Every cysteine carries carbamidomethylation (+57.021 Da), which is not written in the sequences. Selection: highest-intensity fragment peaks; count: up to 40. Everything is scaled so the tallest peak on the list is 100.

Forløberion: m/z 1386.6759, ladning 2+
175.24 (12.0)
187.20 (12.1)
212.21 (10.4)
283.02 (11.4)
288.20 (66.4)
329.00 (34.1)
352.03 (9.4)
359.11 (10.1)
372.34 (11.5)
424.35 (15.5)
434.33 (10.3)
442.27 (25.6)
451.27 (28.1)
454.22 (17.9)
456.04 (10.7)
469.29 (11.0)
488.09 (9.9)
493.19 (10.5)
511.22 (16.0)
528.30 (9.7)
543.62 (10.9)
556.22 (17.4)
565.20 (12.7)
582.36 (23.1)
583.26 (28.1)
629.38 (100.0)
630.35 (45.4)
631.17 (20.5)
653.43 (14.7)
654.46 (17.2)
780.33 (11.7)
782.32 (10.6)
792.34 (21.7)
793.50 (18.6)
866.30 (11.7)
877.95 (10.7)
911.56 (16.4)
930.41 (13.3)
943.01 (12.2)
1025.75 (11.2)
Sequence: GATVLSAAEELPMPVAGEQEYPEDIR (0.90)
Modifications: none
Formula: C120H190N30O43S
Precursor error: +1.8 ppm
Matched intensity: 53%
Bonds covered: 6 of 25
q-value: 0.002
Source protein: Aspartate--tRNA(Asp/Asn) ligase (aspS, A0ABU5LL13)
Residues: 100-125
Measured neutral mass: 2771.337 Da
Order taken from the database: G1-V4, S6-E20, P22-D24
Assigned peaks:
175.24 (12.0) <y1>
187.20 (12.1) <unknown>
212.21 (10.4) <b3-H2O>
283.02 (11.4) <unknown>
288.20 (66.4) <y2>
329.00 (34.1) <b4>
352.03 (9.4) <unknown>
359.11 (10.1) <unknown>
372.34 (11.5) <unknown>
424.35 (15.5) <b5-H2O>
434.33 (10.3) <unknown>
442.27 (25.6) <b5>
451.27 (28.1) <unknown>
454.22 (17.9) <unknown>
456.04 (10.7) <unknown>
469.29 (11.0) <unknown>
488.09 (9.9) <unknown>
493.19 (10.5) <unknown>
511.22 (16.0) <b6-H2O>
528.30 (9.7) <unknown>
543.62 (10.9) <unknown>
556.22 (17.4) <unknown>
565.20 (12.7) <unknown>
582.36 (23.1) <b7-H2O>
583.26 (28.1) <unknown>
629.38 (100.0) <y5>
630.35 (45.4) <y5 isotope>
631.17 (20.5) <unknown>
653.43 (14.7) <b8-H2O>
654.46 (17.2) <unknown>
780.33 (11.7) <unknown>
782.32 (10.6) <b9-H2O>
792.34 (21.7) <y6>
793.50 (18.6) <unknown>
866.30 (11.7) <unknown>
877.95 (10.7) <unknown>
911.56 (16.4) <b10-H2O>
930.41 (13.3) <unknown>
943.01 (12.2) <unknown>
1025.75 (11.2) <unknown>

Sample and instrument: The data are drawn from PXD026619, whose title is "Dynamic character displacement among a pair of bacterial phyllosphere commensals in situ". Species listed for the study: Rhizobium sp. Leaf68 and Sphingomonas sp. Leaf257. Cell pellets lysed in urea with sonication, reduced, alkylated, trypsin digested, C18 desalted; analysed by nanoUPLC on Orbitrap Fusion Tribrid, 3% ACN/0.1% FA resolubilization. The enzyme used for digestion was trypsin. Instrument: Orbitrap Fusion, HCD. MS2 resolution: low (0.5 m/z tolerance).